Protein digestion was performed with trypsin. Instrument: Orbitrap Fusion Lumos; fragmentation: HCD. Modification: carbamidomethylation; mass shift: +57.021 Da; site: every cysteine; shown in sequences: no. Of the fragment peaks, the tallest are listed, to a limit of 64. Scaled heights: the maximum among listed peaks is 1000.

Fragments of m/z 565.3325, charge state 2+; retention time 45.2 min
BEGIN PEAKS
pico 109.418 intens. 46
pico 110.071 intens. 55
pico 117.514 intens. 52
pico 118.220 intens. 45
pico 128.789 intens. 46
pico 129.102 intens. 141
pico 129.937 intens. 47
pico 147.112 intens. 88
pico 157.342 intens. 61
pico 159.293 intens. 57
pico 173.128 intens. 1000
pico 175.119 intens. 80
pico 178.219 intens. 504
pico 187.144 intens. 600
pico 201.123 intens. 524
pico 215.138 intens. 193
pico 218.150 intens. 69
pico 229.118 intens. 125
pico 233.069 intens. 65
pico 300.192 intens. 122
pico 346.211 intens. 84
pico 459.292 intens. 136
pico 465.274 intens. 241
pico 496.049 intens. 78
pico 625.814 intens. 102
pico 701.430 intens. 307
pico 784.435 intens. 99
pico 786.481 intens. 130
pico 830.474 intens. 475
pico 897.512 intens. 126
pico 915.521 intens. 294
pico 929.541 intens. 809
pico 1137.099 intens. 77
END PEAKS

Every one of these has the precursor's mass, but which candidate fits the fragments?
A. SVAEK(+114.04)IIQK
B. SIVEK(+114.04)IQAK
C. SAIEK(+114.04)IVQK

B fits best.

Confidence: 0.99
Peaks accounted for: y(1) = 147.11, y(2) = 218.15, y(3) = 346.21, y(4) = 459.29, y(5) = 701.43, y(6) = 830.47, y(7) = 929.54, y(7)(2+) = 465.27, b(2) = 201.12, b(3) = 300.19, y(1)-H2O = 129.10, a(2) = 173.13, int(VE) = 229.12